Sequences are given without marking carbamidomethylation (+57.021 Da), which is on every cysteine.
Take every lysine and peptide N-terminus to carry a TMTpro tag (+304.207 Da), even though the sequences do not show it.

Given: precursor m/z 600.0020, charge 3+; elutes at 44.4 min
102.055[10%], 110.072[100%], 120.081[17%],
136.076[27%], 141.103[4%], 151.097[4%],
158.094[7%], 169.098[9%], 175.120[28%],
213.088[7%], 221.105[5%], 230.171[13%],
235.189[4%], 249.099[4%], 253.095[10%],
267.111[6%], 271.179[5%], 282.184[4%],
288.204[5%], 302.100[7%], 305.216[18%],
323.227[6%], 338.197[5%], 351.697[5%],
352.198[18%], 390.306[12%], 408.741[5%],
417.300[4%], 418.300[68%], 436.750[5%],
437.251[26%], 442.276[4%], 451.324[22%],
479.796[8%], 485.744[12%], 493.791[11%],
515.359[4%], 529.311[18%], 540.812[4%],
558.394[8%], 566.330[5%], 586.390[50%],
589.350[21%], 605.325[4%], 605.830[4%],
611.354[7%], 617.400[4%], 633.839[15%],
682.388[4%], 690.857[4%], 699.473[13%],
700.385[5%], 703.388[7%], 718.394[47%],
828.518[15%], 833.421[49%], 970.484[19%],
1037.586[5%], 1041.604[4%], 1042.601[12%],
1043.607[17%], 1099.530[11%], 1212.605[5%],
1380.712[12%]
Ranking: {"LPALEHDEGMLLR": 0.99}
Modified residues: only the fixed ones
Theoretical neutral mass: 1796.9779 Da
Share of listed intensity explained: 68%
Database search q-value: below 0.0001
Order not shown by the fragments: M10-L11
Fragment annotation: immonium E (102.055), immonium H (110.072), PA-CO internal (141.103), y(1)-NH3+ (158.094), PA internal (169.098), y(1)+ (175.120), EH-H2O internal (249.099), HD internal (253.095), EH internal (267.111), y(2)-NH3+ (271.179), PAL internal (282.184), y(2)+ (288.204), DEG internal (302.100), tag ion (305.216), a(1)+ (390.306), b(1)+ (418.300), y(8)++ (485.744), b(2)+ (515.359), b(7)++ (540.812), a(3)+ (558.394), b(3)+ (586.390), y(5)+ (589.350), b(8)++ (605.325), b(8)++ isotope (605.830), b(9)++ (633.839), y(12)++ (690.857), b(4)+ (699.473), y(6)-H2O+ (700.385), y(6)+ (718.394), b(5)+ (828.518), y(7)+ (833.421), y(8)+ (970.484), y(9)+ (1099.530), y(10)+ (1212.605), y(12)+ (1380.712)

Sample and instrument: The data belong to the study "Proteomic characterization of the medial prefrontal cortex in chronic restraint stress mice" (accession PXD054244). Sample from Mus musculus. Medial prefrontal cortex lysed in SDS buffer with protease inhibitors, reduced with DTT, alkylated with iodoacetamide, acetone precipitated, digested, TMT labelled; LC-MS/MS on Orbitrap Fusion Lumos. Sample conditions: material: medial prefrontal cortex. enzyme=trypsin. The mass spectrometer used for acquisition was Orbitrap Fusion Lumos.